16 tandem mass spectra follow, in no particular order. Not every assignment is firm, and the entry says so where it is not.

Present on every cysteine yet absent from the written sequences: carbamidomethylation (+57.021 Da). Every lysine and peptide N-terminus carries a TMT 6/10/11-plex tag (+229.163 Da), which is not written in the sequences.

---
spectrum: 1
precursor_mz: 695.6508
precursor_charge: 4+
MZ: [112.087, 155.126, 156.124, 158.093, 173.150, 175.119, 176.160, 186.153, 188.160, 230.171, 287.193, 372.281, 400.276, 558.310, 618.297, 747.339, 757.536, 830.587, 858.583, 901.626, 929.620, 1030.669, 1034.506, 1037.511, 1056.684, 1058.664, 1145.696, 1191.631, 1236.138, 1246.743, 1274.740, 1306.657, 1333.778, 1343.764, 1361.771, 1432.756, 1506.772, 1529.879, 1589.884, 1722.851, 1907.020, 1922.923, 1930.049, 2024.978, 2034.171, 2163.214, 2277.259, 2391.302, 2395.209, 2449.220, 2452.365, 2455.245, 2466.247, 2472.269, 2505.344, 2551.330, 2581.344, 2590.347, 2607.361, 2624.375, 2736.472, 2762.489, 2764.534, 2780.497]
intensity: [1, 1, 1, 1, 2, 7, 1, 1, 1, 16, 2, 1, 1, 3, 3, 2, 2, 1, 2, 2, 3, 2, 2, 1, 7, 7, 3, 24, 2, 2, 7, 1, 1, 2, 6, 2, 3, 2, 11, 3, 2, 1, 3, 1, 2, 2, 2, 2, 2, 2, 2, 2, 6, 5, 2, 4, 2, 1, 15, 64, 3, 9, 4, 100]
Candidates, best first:
- VTKSPGETSKPRPFAGGGYR - 60%
- something unlisted - 40%
Precursor neutral mass: 2778.574 Da
Assignments: immonium R-NH3 112.087; y1-NH3 158.093; y1 175.119; tag ion 230.171

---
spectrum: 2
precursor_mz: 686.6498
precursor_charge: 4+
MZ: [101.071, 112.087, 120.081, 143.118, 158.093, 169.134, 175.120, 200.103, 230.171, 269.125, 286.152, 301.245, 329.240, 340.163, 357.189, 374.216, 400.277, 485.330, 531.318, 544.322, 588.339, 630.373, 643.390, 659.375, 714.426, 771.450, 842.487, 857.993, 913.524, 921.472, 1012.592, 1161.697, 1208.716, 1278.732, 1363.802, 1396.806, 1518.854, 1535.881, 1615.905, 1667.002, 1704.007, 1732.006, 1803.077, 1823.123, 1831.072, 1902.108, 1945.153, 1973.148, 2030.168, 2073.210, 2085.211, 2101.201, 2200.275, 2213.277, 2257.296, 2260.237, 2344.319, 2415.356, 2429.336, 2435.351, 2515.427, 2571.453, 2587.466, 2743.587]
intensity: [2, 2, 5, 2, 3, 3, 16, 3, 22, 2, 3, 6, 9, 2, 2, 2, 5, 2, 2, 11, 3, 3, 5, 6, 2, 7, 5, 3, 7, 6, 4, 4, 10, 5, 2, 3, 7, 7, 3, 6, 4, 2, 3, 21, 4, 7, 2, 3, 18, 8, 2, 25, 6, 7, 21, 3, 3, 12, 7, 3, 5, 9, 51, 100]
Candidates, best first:
- VAMGAFDKTRPVVAAGAVGLAQR - 99%
Modified residues: only the fixed ones; Cleavages seen: 18 of 22; Organism: Homo sapiens; Precursor neutral mass: 2742.570 Da
Assignments: immonium Q 101.071; immonium R-NH3 112.087; immonium F 120.081; y1-NH3 158.093; y1 175.120; AQ internal 200.103; tag ion 230.171; y2-NH3 286.152; a1 301.245; b1 329.240; y3-NH3 357.189; y3 374.216; b2 400.277; b3 531.318; y5 544.322; b4 588.339; y6 643.390; b5 659.375; y7 714.426; y8 771.450; y9 842.487; b12-NH3^2 857.993; y10 913.524; b7 921.472; y11 1012.592; y13 1208.716; b8 1278.732; b10-NH3 1518.854; b10 1535.881; b11-NH3 1615.905; a12 1704.007; b12 1732.006; a13 1803.077; y16 1823.123; b13 1831.072; b14 1902.108; a15 1945.153; b15 1973.148; b16 2030.168; a17 2073.210; y18 2085.211; b17 2101.201; b18 2200.275; y20 2213.277; b19 2257.296; y21 2344.319; y22 2415.356; prec 2743.587

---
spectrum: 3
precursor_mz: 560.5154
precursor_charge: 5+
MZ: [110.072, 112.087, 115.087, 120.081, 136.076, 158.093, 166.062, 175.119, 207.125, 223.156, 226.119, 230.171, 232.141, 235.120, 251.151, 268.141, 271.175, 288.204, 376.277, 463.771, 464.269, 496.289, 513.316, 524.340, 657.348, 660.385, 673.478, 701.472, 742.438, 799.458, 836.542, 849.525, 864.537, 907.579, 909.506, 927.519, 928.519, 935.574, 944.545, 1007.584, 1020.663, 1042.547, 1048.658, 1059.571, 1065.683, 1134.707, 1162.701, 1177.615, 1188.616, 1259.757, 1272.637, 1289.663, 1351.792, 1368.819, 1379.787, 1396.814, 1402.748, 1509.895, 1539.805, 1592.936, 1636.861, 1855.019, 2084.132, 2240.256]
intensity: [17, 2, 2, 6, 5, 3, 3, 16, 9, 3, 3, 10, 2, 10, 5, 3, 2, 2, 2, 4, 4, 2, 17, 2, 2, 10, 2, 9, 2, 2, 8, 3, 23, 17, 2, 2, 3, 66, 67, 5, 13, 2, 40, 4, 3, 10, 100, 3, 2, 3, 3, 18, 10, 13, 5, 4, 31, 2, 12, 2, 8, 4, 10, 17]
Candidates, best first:
- GGKYAINPHLTEDQRFPQLR - 99%
Modified residues: only the fixed ones; Cleavages seen: 15 of 19; Organism: Homo sapiens; Precursor neutral mass: 2797.541 Da
Assignments: immonium H 110.072; immonium R-NH3 112.087; immonium F 120.081; immonium Y 136.076; y1-NH3 158.093; y1 175.119; PH-CO internal 207.125; HL-CO internal 223.156; PQ internal 226.119; tag ion 230.171; PH internal 235.120; HL internal 251.151; y2-NH3 271.175; y2 288.204; y4-NH3 496.289; y4 513.316; y5 660.385; a3 673.478; b3 701.472; y6-NH3 799.458; a4 836.542; b4 864.537; a5 907.579; y7-NH3 927.519; b5 935.574; y7 944.545; a6 1020.663; y8-NH3 1042.547; b6 1048.658; y8 1059.571; a7 1134.707; b7 1162.701; y9 1188.616; b8 1259.757; y10-NH3 1272.637; y10 1289.663; a9 1368.819; b9-NH3 1379.787; b9 1396.814; y11 1402.748; b10 1509.895; y12 1539.805; b11-H2O 1592.936; y13 1636.861; b13 1855.019

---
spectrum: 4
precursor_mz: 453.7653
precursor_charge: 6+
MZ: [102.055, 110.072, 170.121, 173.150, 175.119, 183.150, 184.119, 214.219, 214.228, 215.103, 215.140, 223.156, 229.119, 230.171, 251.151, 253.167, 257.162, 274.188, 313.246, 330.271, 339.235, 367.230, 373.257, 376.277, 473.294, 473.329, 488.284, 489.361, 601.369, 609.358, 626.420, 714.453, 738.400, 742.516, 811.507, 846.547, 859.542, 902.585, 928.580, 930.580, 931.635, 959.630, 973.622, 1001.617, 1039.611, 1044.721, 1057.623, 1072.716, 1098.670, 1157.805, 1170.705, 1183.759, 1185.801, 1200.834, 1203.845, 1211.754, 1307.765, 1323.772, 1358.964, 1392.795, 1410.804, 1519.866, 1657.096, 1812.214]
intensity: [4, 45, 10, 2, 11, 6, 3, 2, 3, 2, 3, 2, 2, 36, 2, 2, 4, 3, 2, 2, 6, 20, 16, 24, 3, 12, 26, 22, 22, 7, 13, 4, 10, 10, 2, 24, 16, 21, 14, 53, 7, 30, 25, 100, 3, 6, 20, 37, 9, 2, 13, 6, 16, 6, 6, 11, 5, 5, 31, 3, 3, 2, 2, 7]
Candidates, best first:
- HLEELDKSHLEGELRPK - 99%
Modified residues: only the fixed ones; Cleavages seen: 11 of 16; Organism: Homo sapiens; Precursor neutral mass: 2716.548 Da
Assignments: immonium E 102.055; immonium H 110.072; b1^2 184.119; tag ion 230.171; a1 339.235; b1 367.230; y1 376.277; y2 473.329; b3 609.358; b4 738.400; y4 742.516; y6 928.580; y7-H2O 1039.611; y7 1057.623; y8 1170.705; y9 1307.765; b7 1323.772; b8-H2O 1392.795; b8 1410.804

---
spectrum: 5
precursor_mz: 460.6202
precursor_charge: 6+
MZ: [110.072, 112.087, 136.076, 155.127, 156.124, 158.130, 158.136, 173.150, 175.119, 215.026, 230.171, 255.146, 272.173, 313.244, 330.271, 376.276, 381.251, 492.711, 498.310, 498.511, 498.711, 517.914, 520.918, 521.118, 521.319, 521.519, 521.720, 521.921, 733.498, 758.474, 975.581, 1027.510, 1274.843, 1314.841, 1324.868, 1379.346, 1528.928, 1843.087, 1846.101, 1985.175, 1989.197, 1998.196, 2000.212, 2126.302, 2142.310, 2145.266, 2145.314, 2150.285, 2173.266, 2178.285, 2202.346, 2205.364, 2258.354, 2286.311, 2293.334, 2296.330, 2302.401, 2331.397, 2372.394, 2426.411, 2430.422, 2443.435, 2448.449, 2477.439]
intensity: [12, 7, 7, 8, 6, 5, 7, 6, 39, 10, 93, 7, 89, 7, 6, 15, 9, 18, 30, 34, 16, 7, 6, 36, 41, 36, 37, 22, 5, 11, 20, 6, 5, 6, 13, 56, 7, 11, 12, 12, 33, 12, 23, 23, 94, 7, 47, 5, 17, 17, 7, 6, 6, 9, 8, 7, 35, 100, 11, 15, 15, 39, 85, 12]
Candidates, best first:
- SSKPSKPEKDKEPR - 90%
Modified residues: only the fixed ones; Cleavages seen: 5 of 13; Organism: Homo sapiens; Precursor neutral mass: 2757.678 Da
Assignments: immonium R-NH3 112.087; y1 175.119; tag ion 230.171; y2-NH3 255.146; y2 272.173; b3^2 381.251; a3 733.498; y4 758.474; b8 1528.928; y11 1998.196

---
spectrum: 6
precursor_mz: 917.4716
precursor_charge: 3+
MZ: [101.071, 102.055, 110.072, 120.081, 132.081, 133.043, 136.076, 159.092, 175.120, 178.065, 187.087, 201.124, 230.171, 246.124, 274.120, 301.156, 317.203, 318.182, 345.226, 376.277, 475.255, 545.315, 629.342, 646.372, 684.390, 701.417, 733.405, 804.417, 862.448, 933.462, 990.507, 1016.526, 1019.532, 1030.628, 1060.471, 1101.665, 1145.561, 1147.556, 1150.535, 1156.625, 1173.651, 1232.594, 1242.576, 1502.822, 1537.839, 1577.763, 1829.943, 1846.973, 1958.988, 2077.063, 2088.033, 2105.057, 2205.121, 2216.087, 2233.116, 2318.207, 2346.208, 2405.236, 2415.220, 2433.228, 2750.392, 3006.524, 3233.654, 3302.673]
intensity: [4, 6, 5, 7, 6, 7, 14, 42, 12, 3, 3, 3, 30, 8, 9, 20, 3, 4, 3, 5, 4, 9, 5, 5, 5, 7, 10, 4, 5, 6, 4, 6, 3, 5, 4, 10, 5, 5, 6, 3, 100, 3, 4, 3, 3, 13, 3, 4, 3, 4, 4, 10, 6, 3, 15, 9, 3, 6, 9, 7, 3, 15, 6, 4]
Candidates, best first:
- SIDRPFIDPQRYEEEQLSWL - 90%
Modified residues: only the fixed ones; Cleavages seen: 9 of 19; Organism: Homo sapiens; Precursor neutral mass: 2749.393 Da
Assignments: immonium Q 101.071; immonium E 102.055; immonium F 120.081; immonium Y 136.076; immonium W 159.092; LS internal 201.124; tag ion 230.171; SW-CO internal 246.124; SW internal 274.120; b1 317.203; y2 318.182; b3 545.315; b4-NH3 684.390; b4 701.417; b8-NH3 1156.625; b8 1173.651; b11-NH3 1537.839; y12 1577.763; b13-NH3 1829.943; b13 1846.973; b14-NH3 1958.988; a15 2077.063; b15-NH3 2088.033; b15 2105.057; a16 2205.121; b16-NH3 2216.087; b16 2233.116; a17 2318.207; b17 2346.208; a18 2405.236; b18-H2O 2415.220; b18 2433.228; prec 2750.392

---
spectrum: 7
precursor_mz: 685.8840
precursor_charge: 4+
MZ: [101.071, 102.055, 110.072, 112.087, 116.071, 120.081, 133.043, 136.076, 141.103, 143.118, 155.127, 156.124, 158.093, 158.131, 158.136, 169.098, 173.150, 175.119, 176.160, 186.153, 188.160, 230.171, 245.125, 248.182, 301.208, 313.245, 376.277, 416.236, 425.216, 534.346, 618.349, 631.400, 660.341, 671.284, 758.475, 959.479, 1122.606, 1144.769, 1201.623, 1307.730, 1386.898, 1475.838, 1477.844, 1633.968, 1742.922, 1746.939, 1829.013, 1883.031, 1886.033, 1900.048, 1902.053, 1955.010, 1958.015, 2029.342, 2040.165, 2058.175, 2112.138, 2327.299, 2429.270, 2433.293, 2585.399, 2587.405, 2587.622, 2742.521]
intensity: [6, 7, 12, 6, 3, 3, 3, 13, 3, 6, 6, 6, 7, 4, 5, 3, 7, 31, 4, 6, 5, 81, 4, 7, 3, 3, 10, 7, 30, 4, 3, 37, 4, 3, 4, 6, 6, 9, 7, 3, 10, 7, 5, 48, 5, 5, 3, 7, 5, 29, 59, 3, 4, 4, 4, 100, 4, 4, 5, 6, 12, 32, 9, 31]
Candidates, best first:
- ADSTKCLACESAKPGTK - 90%
Modified residues: only the fixed ones; Cleavages seen: 5 of 16; Organism: Homo sapiens; Precursor neutral mass: 2739.507 Da
Assignments: immonium E 102.055; immonium C(cam) 133.043; tag ion 230.171; b1 301.208; y1 376.277; b2 416.236; y3 534.346; y4 631.400

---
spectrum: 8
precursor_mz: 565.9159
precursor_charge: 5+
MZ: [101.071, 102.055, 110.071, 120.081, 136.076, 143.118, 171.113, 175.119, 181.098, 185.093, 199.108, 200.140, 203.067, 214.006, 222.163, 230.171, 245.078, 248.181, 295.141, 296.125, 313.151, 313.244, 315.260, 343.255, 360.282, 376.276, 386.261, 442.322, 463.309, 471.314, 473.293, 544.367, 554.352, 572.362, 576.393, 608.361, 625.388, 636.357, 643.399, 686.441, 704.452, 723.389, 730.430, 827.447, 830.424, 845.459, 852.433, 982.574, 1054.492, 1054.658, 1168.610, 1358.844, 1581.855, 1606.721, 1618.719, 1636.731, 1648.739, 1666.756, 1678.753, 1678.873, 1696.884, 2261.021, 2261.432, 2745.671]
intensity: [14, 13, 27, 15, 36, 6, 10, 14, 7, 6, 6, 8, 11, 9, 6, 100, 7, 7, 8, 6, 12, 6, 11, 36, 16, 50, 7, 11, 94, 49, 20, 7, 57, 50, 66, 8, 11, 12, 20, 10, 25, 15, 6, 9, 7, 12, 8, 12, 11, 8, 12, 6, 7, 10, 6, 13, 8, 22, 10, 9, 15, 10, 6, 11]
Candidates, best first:
- LQTASDESYKDPTNIQLSK - 99%
Modified residues: only the fixed ones; Cleavages seen: 12 of 18; Organism: Homo sapiens; Precursor neutral mass: 2824.543 Da
Assignments: immonium Q 101.071; immonium E 102.055; immonium Y 136.076; PT-CO internal 171.113; PT-H2O internal 181.098; PT internal 199.108; SD internal 203.067; tag ion 230.171; DE internal 245.078; PTN-H2O internal 295.141; PTN internal 313.151; a1 315.260; b1 343.255; y1 376.276; y2 463.309; b2 471.314; KD internal 473.293; a3 544.367; b3-H2O 554.352; b3 572.362; y3 576.393; SYK internal 608.361; b4-H2O 625.388; YKD internal 636.357; b4 643.399; y4-H2O 686.441; y4 704.452; SYKD internal 723.389; b5 730.430; b6-H2O 827.447; b6 845.459; b10 1581.855; b11-H2O 1678.873; b11 1696.884

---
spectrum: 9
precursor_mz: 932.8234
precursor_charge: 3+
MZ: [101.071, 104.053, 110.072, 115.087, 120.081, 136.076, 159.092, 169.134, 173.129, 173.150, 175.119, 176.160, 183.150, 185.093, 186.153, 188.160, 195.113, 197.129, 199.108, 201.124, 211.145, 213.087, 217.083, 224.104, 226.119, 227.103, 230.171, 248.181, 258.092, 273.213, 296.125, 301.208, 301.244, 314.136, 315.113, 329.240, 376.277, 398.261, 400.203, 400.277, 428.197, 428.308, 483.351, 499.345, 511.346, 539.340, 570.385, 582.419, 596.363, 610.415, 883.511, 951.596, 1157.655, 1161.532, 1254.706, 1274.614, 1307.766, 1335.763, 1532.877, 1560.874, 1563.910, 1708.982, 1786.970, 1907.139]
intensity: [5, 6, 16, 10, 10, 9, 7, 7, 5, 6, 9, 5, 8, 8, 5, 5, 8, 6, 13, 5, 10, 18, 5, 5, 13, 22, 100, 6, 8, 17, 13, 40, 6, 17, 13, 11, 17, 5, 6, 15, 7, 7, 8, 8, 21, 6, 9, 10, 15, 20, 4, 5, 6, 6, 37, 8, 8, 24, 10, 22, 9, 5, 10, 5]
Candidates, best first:
- AVPTGDM[Oxidation]EDLPCGLVLSSIGYK - 90%
Modified residues: oxidation on M7; Cleavages seen: 8 of 21; Organism: Homo sapiens; Precursor neutral mass: 2795.448 Da
Assignments: immonium M 104.053; immonium Y 136.076; tag ion 230.171; a1 273.213; b1 301.208; y1 376.277; b2 400.277; y2 539.340; y3 596.363; y6 883.511; b9 1161.532; b10 1274.614

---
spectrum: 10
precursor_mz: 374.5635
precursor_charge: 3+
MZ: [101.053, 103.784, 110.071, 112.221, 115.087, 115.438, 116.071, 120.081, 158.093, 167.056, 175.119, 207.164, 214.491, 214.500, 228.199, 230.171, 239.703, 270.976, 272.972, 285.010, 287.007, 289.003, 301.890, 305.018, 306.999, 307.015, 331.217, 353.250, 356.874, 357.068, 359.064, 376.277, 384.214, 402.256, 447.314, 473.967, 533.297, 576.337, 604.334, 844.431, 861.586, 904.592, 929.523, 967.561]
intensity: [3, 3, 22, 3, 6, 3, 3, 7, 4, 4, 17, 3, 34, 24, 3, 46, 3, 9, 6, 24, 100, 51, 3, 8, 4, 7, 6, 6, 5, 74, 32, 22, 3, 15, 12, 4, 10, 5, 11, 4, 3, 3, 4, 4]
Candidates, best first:
- TAMAAAK - 90%
Modified residues: only the fixed ones; Cleavages seen: 6 of 6; Organism: Homo sapiens; Precursor neutral mass: 1120.669 Da
Assignments: tag ion 230.171; b1 331.217; y1 376.277; b2 402.256; y2 447.314; b3 533.297; a4 576.337; b4 604.334

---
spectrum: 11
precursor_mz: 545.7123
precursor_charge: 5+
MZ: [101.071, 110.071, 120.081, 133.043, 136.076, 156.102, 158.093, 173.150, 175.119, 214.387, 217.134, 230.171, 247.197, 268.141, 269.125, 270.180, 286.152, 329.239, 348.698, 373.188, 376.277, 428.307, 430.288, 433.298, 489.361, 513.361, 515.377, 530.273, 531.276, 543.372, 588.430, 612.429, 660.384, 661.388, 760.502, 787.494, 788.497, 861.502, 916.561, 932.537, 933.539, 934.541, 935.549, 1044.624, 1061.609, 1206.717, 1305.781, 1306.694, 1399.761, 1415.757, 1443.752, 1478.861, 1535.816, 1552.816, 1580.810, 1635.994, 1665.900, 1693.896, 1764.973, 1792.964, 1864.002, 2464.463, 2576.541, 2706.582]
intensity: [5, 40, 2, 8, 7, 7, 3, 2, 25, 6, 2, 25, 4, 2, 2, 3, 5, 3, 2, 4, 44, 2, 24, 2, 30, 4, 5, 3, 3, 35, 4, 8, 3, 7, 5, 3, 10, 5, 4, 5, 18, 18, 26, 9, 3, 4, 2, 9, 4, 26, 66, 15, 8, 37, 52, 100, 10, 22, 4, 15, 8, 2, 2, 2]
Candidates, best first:
- DVMKEMGGHHIVALCVLK - 98%
Modified residues: only the fixed ones; Cleavages seen: 10 of 17; Organism: Homo sapiens; Precursor neutral mass: 2723.525 Da
Assignments: immonium H 110.071; immonium C(cam) 133.043; tag ion 230.171; LCV internal 373.188; y1 376.277; y2 489.361; y3 588.430; b5 1061.609; b8 1306.694; a9 1415.757; b9 1443.752; a10 1552.816; b10 1580.810; a11 1665.900; b11 1693.896; a12 1764.973; b12 1792.964; b13 1864.002

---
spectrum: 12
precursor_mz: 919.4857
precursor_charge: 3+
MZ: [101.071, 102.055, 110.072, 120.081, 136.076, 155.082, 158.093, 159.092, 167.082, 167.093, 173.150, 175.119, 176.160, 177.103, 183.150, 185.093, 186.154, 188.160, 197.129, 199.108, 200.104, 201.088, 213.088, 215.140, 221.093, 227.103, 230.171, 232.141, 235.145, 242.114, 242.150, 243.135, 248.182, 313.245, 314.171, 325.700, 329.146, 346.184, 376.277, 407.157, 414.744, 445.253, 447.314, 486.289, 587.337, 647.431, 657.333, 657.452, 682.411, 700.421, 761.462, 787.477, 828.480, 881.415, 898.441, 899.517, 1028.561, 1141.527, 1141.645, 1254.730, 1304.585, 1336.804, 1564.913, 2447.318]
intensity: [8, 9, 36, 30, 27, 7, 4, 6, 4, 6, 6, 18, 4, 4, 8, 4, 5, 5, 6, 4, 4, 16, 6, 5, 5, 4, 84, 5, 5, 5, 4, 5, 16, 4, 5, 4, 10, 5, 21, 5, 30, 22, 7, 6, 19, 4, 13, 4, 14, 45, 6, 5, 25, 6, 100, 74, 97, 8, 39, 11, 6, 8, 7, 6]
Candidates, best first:
- AGQTLQAELLVVYGADPGSPDVNGR - 99%
Modified residues: only the fixed ones; Cleavages seen: 16 of 24; Organism: Homo sapiens; Precursor neutral mass: 2755.435 Da
Assignments: immonium Q 101.071; immonium E 102.055; immonium Y 136.076; PG internal 155.082; y1-NH3 158.093; SP-H2O internal 167.082; y1 175.119; SP internal 185.093; TL-H2O internal 197.129; QA internal 200.104; AE internal 201.088; DP internal 213.088; TL internal 215.140; YG internal 221.093; tag ion 230.171; y2 232.141; PGS internal 242.114; LQ internal 242.150; EL internal 243.135; AEL internal 314.171; QAE internal 329.146; y3 346.184; YGAD internal 407.157; y4 445.253; b3 486.289; b4 587.337; y6 657.333; b5-H2O 682.411; b5 700.421; b6 828.480; y9-NH3 881.415; y9 898.441; b7 899.517; b8 1028.561; y12 1141.527; b9 1141.645; b10 1254.730; y13 1304.585

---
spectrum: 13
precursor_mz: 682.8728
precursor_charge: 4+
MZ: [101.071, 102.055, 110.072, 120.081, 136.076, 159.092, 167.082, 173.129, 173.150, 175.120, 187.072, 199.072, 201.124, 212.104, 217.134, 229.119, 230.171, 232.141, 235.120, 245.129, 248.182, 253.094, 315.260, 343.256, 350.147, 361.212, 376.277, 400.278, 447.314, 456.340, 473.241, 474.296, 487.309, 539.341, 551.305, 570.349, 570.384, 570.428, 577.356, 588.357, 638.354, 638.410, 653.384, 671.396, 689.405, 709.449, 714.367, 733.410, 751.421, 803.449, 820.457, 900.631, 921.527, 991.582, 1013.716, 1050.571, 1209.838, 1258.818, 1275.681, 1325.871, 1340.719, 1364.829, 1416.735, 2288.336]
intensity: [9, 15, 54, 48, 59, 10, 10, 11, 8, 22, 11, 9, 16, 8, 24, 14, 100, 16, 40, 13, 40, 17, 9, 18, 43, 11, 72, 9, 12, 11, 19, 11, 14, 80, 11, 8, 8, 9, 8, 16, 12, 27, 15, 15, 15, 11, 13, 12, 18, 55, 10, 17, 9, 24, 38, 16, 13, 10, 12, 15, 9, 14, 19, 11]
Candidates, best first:
- IGSTTNPFLDIPHDPNAAVYK - 99%
Modified residues: only the fixed ones; Cleavages seen: 13 of 20; Organism: Homo sapiens; Precursor neutral mass: 2727.462 Da
Assignments: immonium H 110.072; immonium F 120.081; immonium Y 136.076; LD-CO internal 201.124; NP internal 212.104; PF-CO internal 217.134; LD internal 229.119; tag ion 230.171; PH internal 235.120; PF internal 245.129; HD internal 253.094; a1 315.260; b1 343.256; PHD internal 350.147; y1 376.277; b2 400.278; PFLD internal 473.241; b3 487.309; y2 539.341; b4-H2O 570.349; b4 588.357; y3 638.410; b5-H2O 671.396; b5 689.405; y4 709.449; b6 803.449; y7 991.582; b10 1275.681; y10 1340.719

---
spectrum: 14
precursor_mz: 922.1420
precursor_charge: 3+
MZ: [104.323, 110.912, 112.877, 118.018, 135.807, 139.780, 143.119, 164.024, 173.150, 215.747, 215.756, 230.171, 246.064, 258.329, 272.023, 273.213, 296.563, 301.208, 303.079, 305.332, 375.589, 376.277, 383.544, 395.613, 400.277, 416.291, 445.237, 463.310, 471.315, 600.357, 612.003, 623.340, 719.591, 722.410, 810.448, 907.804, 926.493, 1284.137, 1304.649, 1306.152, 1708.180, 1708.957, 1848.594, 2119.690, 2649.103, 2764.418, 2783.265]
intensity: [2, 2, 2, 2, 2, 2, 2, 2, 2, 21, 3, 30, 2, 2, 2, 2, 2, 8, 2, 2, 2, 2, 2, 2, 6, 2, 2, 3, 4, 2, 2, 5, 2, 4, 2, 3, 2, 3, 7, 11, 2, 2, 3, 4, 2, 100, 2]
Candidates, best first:
- AVAEEESKGSATYCTVCSK - 90%
Modified residues: only the fixed ones; Cleavages seen: 8 of 18; Organism: Homo sapiens; Precursor neutral mass: 2763.404 Da
Assignments: tag ion 230.171; a1 273.213; b1 301.208; y1 376.277; b2 400.277; y2 463.310; b3 471.315; b4 600.357; y3 623.340; y4 722.410; prec 2764.418

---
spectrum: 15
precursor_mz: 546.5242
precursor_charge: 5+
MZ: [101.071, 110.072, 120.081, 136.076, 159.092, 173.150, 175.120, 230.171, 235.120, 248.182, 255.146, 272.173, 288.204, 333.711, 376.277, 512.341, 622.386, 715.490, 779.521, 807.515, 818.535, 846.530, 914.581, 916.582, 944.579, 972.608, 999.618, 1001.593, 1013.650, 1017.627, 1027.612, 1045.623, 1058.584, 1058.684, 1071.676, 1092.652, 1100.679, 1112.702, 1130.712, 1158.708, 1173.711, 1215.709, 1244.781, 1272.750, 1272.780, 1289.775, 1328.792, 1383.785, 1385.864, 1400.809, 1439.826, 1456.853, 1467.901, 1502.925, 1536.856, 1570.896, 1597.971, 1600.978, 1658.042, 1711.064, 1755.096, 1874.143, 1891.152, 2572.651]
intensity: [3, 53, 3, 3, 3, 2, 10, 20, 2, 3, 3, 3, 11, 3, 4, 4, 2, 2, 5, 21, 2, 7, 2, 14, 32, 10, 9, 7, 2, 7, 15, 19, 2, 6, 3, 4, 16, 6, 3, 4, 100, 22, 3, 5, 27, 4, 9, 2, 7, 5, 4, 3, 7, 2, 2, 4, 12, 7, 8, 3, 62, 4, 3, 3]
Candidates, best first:
- GYKHTLNQIDSVKVWPR - 99%
Modified residues: only the fixed ones; Cleavages seen: 12 of 16; Organism: Bos taurus; Precursor neutral mass: 2727.585 Da
Assignments: immonium Q 101.071; immonium H 110.072; immonium Y 136.076; immonium W 159.092; y1 175.120; tag ion 230.171; y2-NH3 255.146; y2 272.173; a3 779.521; b3 807.515; y5 914.581; a4 916.582; b4 944.579; y6 1013.650; a5 1017.627; b5-H2O 1027.612; b5 1045.623; y7 1100.679; a6 1130.712; b6 1158.708; y8 1215.709; b7 1272.750; y9 1328.792; b8-NH3 1383.785; b8 1400.809; y10-NH3 1439.826; y10 1456.853; y11 1570.896

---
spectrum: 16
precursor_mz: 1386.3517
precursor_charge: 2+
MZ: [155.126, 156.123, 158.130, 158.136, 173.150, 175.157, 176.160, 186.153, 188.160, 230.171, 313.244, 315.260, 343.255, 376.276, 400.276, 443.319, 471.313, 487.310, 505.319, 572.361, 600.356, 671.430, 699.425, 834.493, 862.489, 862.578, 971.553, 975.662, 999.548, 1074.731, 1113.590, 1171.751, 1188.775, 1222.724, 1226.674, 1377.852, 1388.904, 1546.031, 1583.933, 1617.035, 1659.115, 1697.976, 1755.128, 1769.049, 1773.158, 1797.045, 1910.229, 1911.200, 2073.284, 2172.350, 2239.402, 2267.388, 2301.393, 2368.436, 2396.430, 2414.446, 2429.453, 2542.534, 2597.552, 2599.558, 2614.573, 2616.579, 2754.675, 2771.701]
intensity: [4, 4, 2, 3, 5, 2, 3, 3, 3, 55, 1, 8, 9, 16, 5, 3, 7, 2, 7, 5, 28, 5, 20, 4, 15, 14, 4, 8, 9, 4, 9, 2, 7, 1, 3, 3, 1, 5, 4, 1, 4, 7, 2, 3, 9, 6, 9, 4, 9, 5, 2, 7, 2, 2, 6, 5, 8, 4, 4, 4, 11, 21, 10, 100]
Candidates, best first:
- IGAEVYHNLKNVIKEK - 99%
Modified residues: only the fixed ones; Cleavages seen: 15 of 15; Organism: Homo sapiens; Precursor neutral mass: 2770.689 Da
Assignments: tag ion 230.171; a1 315.260; b1 343.255; y1 376.276; b2 400.276; a3 443.319; b3 471.313; y2-H2O 487.310; y2 505.319; a4 572.361; b4 600.356; a5 671.430; b5 699.425; a6 834.493; b6 862.489; y3 862.578; a7 971.553; y4 975.662; b7 999.548; y5 1074.731; b8 1113.590; y6-NH3 1171.751; y6 1188.775; b9 1226.674; prec-NH3^2 1377.852; y7 1546.031; b10 1583.933; y8 1659.115; b11 1697.976; a12 1769.049; y9 1773.158; b12 1797.045; y10 1910.229; y11 2073.284; y12 2172.350; a14 2239.402; b14 2267.388; y13 2301.393; a15 2368.436; b15 2396.430; y15 2429.453; prec 2771.701

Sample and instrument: The sample under study is from Homo sapiens. The digesting enzyme was trypsin. Measurements were performed with Q Exactive HF-X as the instrument. Processing: isotope clusters collapsed and converted to charge 1; other peaks left as measured.